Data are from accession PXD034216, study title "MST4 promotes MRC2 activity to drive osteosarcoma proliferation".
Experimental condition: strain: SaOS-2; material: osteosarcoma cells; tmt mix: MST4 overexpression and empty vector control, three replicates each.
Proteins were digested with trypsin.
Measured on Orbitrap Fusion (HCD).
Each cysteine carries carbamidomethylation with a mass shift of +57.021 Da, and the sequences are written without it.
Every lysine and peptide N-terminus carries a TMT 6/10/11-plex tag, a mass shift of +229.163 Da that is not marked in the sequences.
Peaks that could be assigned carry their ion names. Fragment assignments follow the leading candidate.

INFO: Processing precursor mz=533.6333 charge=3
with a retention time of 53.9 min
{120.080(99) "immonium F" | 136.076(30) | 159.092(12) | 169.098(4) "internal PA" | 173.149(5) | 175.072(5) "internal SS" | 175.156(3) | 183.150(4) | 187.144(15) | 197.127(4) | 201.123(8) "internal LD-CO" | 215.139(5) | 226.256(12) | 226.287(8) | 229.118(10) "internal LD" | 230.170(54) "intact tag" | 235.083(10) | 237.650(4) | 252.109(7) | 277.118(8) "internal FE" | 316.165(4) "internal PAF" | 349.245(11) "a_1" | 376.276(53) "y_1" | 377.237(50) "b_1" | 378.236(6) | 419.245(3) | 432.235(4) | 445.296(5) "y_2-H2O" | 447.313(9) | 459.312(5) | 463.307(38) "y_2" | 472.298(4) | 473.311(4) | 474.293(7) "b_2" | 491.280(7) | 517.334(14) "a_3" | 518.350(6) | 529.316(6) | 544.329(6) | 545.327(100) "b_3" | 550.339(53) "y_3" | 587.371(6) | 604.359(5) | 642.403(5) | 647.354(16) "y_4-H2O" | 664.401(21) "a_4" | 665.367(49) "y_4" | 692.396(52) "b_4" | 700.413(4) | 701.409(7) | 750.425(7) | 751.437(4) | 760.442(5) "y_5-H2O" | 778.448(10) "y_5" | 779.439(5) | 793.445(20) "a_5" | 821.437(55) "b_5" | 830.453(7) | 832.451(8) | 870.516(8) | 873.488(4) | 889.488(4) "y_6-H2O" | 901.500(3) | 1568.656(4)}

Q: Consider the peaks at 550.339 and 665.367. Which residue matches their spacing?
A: Spacing 115.028 -> aspartate (D), residue mass 115.027.

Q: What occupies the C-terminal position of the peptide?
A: Residue: lysine (K).

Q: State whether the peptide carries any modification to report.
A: No modification to report.

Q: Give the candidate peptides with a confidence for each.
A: FPAFELDSSK
Confidence: 0.99
Alternatives: none

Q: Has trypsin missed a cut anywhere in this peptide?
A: It has none.

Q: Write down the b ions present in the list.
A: b1, b2, b3, b4 and b5.

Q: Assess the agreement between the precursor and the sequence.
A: The mass error is +1.4 ppm, as the calculated m/z is 533.6325.